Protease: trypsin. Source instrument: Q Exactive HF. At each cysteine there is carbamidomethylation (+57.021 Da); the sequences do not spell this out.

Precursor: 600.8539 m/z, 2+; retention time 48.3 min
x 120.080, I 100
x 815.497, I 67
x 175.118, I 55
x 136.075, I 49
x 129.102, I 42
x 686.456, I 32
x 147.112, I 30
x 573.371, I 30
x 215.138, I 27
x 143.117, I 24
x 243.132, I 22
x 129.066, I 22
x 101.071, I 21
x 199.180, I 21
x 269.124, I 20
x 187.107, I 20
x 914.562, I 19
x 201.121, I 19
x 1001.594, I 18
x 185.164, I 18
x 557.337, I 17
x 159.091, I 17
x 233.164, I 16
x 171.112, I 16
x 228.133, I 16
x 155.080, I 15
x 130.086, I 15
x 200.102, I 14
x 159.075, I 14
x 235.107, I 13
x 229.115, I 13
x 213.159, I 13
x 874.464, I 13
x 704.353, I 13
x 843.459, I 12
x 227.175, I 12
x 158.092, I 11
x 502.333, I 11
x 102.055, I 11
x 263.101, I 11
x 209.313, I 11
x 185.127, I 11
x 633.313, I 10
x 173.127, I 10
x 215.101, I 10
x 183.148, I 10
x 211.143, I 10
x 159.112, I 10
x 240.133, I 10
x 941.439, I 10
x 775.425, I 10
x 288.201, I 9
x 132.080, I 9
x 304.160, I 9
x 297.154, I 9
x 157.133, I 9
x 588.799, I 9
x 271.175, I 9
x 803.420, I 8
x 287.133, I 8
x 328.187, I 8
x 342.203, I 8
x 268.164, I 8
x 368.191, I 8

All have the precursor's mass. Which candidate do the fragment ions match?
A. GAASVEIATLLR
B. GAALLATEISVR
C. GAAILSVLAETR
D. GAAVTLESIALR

A
Matching the b and y ions to the spectrum gives 11 for A, 5 for B, 5 for C and 5 for D.

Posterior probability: 99%
Fragment matches: a2 at 101.071, immonium E at 102.055, b2 at 129.066, y1-17 at 158.092, y1 at 175.118, b3 at 200.102, b4-18 at 269.124, y2-17 at 271.175, b4 at 287.133, y2 at 288.201, int(VEI) at 342.203, b5-18 at 368.191, y4 at 502.333, y5 at 573.371, y6 at 686.456, y7 at 815.497, y8 at 914.562, y9 at 1001.594